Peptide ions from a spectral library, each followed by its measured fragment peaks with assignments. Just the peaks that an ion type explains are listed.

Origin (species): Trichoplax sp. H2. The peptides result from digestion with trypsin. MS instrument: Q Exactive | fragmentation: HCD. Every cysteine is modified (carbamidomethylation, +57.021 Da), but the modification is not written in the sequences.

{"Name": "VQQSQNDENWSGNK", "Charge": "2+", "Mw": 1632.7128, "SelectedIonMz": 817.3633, "msms": {"1406.596": [1368, "y12"], "1389.563": [2734, "y12-NH3"], "1278.530": [4219, "y11"], "1063.434": [2047, "y9"], "949.392": [1028, "y8"], "834.378": [1172, "y7"], "758.829": [2216, "y13-H2O^2"], "705.328": [2489, "y6"], "694.794": [1313, "y12-H2O^2"], "591.290": [1153, "y5"], "405.211": [3850, "y4"], "356.192": [3171, "b3"], "318.177": [3408, "y3"], "257.125": [804, "internal QQ"], "228.134": [10000, "b2"], "216.097": [980, "internal QS"], "211.108": [4250, "b2-NH3"], "159.091": [582, "immonium W"], "147.113": [738, "y1"], "130.085": [504, "y1-NH3"], "129.102": [2367, "y1-H2O"]}}
Confidence: 99%